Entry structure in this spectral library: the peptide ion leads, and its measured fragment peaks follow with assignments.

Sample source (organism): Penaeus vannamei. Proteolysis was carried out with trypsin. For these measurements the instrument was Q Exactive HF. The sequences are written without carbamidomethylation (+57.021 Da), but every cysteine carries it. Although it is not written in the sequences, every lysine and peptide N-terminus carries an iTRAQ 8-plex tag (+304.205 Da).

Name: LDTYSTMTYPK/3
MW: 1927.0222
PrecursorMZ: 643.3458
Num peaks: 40
104.053 13 immonium M
110.071 13
136.075 55 immonium Y
143.101 30
143.110 15
145.099 48
145.110 14
147.110 9
160.088 10
163.110 22
175.118 16
188.110 11
201.181 100
203.183 8
219.191 87
221.193 11
274.687 22 y2++
305.209 40 whole tag
390.300 15 a1
418.293 87 b1
451.314 66 y1
533.319 15 b2
548.368 59 y2
565.367 13
607.405 48
634.368 14 b3
680.389 47
722.436 17
737.409 13
797.432 10 b4
808.481 11
836.480 24
866.448 11 b5-H2O
869.497 37
967.505 9 b6-H2O
982.585 87
1068.598 26
1126.675 15
1142.688 10
1144.680 26
Probability: 0.99